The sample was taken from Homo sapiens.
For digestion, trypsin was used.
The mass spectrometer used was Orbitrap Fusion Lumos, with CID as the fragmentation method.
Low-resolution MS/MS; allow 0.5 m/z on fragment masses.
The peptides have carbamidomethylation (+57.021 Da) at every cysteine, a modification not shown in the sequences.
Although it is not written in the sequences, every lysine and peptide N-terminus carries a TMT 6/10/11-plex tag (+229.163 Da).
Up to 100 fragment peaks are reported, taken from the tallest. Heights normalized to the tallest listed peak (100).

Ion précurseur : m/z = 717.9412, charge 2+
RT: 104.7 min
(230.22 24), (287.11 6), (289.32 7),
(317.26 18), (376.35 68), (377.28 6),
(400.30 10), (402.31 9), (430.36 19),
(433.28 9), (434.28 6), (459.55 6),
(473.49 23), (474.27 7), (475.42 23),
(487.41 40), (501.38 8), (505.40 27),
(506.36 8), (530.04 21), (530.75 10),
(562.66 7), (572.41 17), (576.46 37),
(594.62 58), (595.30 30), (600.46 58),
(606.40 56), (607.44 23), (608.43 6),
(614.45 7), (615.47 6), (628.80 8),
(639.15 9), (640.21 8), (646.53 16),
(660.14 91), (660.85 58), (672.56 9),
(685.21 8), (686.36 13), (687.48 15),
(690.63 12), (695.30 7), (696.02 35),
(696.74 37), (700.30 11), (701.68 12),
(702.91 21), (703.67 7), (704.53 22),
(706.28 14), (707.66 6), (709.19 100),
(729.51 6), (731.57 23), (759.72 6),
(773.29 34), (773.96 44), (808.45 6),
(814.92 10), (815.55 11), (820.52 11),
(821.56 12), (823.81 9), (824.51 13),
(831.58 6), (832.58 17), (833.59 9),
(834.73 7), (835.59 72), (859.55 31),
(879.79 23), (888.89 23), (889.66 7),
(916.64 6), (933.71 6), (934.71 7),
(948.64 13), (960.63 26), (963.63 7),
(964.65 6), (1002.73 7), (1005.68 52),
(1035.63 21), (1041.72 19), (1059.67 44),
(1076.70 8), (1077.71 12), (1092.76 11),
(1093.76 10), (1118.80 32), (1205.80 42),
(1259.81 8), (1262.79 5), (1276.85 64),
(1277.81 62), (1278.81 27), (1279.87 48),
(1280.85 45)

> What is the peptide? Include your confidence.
{"SLGIMQTVK": "very strong"}

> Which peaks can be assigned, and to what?
precursor-H2O++ 709.19, y5 835.59, y1 376.35, b4 600.46, y7 1005.68, b8 1059.67, b3 487.41, y3 576.46, y8 1118.80, b6 859.55, b7 960.63, b5 731.57, y2 475.42, y4 704.53, b8-H2O 1041.72, b2 430.36, b1 317.26, y4-NH3 687.48, y6 948.64, a2 402.31, a1 289.32, y1 iso1 377.28, a6 831.58

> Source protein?
Condensin-2 complex subunit G2 (NCAPG2, Q86XI2), residues 909 to 917.

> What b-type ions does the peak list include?
b1, b2, b3, b4, b5, b6, b7 and b8.